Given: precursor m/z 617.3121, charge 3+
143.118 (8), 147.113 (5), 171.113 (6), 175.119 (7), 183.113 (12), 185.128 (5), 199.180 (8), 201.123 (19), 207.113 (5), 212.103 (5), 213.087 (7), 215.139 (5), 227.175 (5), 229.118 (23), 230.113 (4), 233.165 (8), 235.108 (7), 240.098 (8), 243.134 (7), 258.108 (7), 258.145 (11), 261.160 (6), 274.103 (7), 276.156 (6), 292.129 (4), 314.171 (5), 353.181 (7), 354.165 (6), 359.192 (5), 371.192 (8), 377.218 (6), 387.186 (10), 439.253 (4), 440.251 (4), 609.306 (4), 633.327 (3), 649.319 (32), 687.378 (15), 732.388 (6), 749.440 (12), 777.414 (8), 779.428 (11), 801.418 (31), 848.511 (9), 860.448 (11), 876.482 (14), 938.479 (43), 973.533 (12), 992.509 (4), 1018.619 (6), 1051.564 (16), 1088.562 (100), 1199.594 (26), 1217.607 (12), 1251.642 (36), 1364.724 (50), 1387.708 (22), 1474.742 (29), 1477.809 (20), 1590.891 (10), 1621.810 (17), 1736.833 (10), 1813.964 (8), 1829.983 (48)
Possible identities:
* LDFSGIEPDVKPFEEK - very high
Modifications: none
Molecular formula: C85H128N18O28
Calculated monoisotopic mass: 1848.9145 Da
Mass error: -0.0 ppm
Share of listed intensity explained: 46%
Backbone bonds with an ion: 11 of 15
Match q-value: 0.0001
Protein: Dedicator of cytokinesis protein 11 (Dock11, A2AF47)
Location: 347-362
Order taken from the database: G5-I6, P8-D9, P12-E14
Assigned peaks:
int. GI-CO: 143.118
y1: 147.113
int. GI: 171.113
a2: 201.123
int. FS-CO: 207.113
int. PD: 213.087
int. IE-CO: 215.139
b2: 229.118
int. FS: 235.108
int. IE: 243.134
y2-H2O: 258.145
y2: 276.156
int. FSG: 292.129
y3-H2O: 387.186
int. PDVK: 440.251
y10(2+): 609.306
b6: 633.327
y5: 649.319
y6: 777.414
y7: 876.482
y9: 1088.562
y10-H2O: 1199.594
y10: 1217.607
y12: 1387.708
y13: 1474.742
y14: 1621.810
y15: 1736.833

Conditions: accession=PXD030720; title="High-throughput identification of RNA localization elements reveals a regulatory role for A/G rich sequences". Source species: Mus musculus. The sample: material: RNA pull-down eluate from differentiated neuronal cell lysate; extract: desthiobiotinylated RNA affinity purification. Digestion was done with trypsin. Instrument used: Q Exactive HF. These are deconvoluted peaks, so an ion of higher charge, the precursor included, can appear at its 1+ m/z.